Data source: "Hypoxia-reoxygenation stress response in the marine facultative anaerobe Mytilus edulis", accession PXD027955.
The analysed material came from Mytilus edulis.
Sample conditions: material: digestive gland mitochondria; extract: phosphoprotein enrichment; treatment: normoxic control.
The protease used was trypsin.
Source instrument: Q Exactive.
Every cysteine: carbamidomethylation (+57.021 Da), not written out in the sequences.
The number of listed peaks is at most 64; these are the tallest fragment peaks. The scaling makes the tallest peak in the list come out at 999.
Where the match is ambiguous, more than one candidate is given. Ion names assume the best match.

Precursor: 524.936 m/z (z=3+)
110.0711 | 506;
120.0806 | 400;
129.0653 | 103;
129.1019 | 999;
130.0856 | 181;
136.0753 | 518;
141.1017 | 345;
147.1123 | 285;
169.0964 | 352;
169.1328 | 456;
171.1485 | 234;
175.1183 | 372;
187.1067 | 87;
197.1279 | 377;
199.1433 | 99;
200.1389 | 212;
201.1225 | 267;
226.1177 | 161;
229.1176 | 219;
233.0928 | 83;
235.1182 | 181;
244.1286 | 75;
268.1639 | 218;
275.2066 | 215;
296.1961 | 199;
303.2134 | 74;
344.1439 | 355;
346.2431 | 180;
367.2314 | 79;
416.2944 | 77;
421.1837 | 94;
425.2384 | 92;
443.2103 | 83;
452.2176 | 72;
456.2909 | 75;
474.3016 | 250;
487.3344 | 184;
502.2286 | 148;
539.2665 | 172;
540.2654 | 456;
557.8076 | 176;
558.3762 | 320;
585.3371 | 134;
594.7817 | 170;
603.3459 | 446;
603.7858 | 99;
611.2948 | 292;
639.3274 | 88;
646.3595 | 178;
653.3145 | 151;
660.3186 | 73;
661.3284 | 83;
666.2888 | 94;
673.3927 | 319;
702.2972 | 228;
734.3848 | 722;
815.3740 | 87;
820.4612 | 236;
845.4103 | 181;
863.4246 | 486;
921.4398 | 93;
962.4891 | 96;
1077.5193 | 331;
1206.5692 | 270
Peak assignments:
147.11,y1 +K
275.21,y2 +K
346.24,y3 +A
474.30,y4 +Q
603.35,y5 +E
734.38,y6 +M
863.42,y7 +E
962.49,y8 +V
1077.52,y9 +D
539.27,y9 2+
1206.57,y10 +E
603.79,y10 2+
653.31,y11 2+ +V
169.10,b2 +AP
268.16,b3 +V
367.23,b4 +V
611.29,b6 +ED
129.10,y1-H2O
130.09,y1-NH3
456.29,y4-H2O
585.34,y5-H2O
845.41,y7-H2O
594.78,y10-H2O 2+
141.10,a2
296.20,int. PVV
344.14,int. VED
425.24,int. PVVE
443.21,int. VVED
540.27,int. PVVED
639.33,int. PVVEDV
Candidates:
1. APVVEDVEMEQAKK [high, 99%]
Monoisotopic mass: 1571.7865 Da
Matched intensity: 54%
Bonds covered: 12 of 13
Species: Mytilus edulis
Order not fixed by the main ion series: A1-P2